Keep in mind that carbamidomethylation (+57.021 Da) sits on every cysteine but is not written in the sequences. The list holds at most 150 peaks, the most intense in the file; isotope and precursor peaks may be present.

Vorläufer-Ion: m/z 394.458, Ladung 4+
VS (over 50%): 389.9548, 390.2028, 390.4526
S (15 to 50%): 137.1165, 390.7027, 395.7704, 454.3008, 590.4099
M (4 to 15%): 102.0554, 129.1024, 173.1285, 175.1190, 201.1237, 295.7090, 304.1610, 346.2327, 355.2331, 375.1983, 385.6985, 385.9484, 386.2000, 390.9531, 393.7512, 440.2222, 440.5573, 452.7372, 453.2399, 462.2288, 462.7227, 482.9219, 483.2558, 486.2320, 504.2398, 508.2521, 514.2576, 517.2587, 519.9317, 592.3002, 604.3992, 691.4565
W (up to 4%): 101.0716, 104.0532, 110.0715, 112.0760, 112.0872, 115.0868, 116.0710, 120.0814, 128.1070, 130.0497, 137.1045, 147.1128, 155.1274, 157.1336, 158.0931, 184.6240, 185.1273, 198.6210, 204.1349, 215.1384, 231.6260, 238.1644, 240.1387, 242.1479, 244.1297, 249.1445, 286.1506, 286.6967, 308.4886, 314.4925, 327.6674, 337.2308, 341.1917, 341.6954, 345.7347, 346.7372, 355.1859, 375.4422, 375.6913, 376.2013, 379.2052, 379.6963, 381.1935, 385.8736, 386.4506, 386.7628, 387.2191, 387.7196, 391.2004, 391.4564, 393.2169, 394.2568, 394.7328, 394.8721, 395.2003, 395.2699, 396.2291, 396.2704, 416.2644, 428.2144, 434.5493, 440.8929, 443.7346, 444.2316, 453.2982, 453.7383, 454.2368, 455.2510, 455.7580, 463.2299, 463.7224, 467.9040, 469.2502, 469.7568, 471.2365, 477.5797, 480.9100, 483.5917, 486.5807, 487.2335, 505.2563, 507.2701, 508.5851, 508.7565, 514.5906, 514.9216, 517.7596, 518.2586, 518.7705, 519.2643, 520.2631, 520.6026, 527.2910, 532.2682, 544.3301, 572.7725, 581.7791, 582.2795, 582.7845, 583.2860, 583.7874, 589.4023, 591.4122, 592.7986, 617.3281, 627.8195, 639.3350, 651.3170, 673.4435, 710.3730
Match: QKREEMRLEAER (99%)
PTMs: none
Chemical formula: C63H111N23O22S
Share of listed intensity explained: 57%
Cleavages seen: 11 of 11
Protein: Caldesmon (CALD1, Q05682)
Organism: Homo sapiens
Order taken from the database: none
Annotation: 390.2028 is p-NH3^4+ | 390.4526 is p-NH3^4+ M+1 | 389.9548 is p-H2O^4+ | 390.7027 is p-NH3^4+ M+2 | 452.7372 is y7^2+ | 390.9531 is p-NH3^4+ M+3 | 375.1983 is y3 | 175.1190 is y1 | 440.2222 is y10^3+ | 482.9219 is y11^3+ | 453.2399 is y7^2+ M+1 | 483.2558 is y11^3+ M+1 | 517.2587 is y8^2+ | 440.5573 is y10^3+ M+1 | 508.2521 is y8-H2O^2+ | 102.0554 is Imm-E | 486.2320 is y4-H2O | 304.1610 is y2 | 592.3002 is b9-NH3^2+ | 504.2398 is y4 | 387.2191 is y6^2+ | 517.7596 is y8^2+ M+1 | 617.3281 is y5 | 471.2365 is b7-NH3^2+ | 112.0872 is Imm-R-NH3 | 483.5917 is y11^3+ M+2 | 453.7383 is y7^2+ M+2 | 440.8929 is y10^3+ M+2 | 376.2013 is y3 M+1 | 581.7791 is y9^2+ | 198.6210 is b3-NH3^2+ | 508.7565 is y8-H2O^2+ M+1 | 582.2795 is y9^2+ M+1 | 286.1506 is y2-H2O | 572.7725 is y9-H2O^2+ | 582.7845 is y9^2+ M+2 | 487.2335 is y4-H2O M+1 | 518.2586 is y8^2+ M+2 | 387.7196 is y6^2+ M+1 | 158.0931 is y1-NH3 | 454.2368 is y7^2+ M+3 | 101.0716 is a1 | 104.0532 is Imm-M | 592.7986 is b9-NH3^2+ M+1 | 443.7346 is y7-H2O^2+ | 627.8195 is b10-NH3^2+ | 651.3170 is y10-NH3^2+ | 583.2860 is y9^2+ M+3 | 327.6674 is b5-NH3^2+

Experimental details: Biological source: Homo sapiens. Sample details: material: prostate tissue, FFPE radical prostatectomy; extract: whole cell protein extract, FASP digest; method: super-SILAC spike-in, SAX fractionation, Q Exactive. Protease for the digest: trypsin. The fragments were produced by HCD.